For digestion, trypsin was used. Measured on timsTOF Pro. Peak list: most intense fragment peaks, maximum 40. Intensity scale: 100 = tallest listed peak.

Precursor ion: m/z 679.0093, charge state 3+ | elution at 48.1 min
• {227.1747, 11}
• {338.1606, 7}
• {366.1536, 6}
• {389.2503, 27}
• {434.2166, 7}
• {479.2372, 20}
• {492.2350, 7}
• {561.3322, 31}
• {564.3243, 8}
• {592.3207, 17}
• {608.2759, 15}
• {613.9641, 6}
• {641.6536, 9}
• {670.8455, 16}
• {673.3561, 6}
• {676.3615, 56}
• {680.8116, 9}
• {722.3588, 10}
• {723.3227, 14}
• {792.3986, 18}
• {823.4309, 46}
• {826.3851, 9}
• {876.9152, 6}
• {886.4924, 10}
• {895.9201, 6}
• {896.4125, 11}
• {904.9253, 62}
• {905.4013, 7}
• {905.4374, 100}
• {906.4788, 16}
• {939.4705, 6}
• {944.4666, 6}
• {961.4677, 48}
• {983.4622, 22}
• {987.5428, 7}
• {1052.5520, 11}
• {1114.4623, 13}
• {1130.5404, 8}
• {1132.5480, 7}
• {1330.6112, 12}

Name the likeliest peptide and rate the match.
ILGNGHLEAFC[+57.0215]FDTAGGKK [secure, 99%]

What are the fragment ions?
389.2503 (y4), 561.3322 (y6), 676.3615 (y7), 823.4309 (y8), 983.4622 (y9), 492.2350 (y9++), 1130.5404 (y10), 1330.6112 (y12), 722.3588 (y13++), 904.9253 (y17++), 961.4677 (y18++), 227.1747 (b2), 592.3207 (b6), 1052.5520 (b10), 895.9201 (y17-H2O++), 896.4125 (y17-NH3++), 564.3243 (a6), 366.1536 (internal-GNGH)

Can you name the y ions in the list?
y4, y6, y7, y8, y9, y10, y12, y13, y17 and y18.